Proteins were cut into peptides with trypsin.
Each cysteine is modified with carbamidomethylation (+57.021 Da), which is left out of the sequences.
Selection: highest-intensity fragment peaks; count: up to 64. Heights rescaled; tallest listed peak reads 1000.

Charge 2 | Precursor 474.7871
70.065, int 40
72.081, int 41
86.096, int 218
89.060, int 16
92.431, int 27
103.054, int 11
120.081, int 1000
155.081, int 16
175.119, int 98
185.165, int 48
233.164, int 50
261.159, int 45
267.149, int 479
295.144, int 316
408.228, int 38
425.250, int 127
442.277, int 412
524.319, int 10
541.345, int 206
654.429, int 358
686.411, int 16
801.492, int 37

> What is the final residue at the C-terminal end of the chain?
R (arginine).

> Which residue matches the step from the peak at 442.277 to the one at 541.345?
It works out to 99.068, which fits valine (V) (residue mass 99.068).

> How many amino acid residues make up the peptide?
Its length is 8 residues.

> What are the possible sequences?
FFIVPGLR 99%

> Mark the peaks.
70.065 Imm-P; 72.081 Imm-V; 86.096 Imm-L/I; 120.081 Imm-F; 155.081 int. PG; 175.119 y1; 233.164 int. FI-CO; 261.159 int. FI; 267.149 a2; 295.144 b2; 408.228 b3; 425.250 y4-NH3; 442.277 y4; 524.319 y5-NH3; 541.345 y5; 654.429 y6; 801.492 y7

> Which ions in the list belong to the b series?
b2 and b3.

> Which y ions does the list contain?
y1, y4, y5, y6 and y7.